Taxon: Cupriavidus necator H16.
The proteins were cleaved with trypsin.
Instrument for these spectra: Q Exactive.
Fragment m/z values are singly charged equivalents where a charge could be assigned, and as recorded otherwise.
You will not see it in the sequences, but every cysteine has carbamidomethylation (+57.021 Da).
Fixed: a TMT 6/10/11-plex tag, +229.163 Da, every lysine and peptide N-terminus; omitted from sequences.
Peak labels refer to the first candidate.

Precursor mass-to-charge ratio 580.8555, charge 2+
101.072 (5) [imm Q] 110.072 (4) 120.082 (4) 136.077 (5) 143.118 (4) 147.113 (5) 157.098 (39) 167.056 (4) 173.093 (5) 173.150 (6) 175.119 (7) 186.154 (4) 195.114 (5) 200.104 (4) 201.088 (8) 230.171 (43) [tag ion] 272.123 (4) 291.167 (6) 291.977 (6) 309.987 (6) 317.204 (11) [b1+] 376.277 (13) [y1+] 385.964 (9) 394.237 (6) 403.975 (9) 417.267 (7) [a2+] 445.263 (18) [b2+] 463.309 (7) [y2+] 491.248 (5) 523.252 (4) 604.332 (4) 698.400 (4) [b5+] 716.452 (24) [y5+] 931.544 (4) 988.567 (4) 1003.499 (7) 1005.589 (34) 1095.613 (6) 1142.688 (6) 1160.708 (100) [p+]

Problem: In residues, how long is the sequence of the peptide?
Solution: The peptide is 7 residues long.

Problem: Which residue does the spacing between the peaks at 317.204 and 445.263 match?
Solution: Measured gap 128.059 versus residue mass 128.059: a match to glutamine (Q).

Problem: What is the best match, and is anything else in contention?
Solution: SQPGVSK (0.90)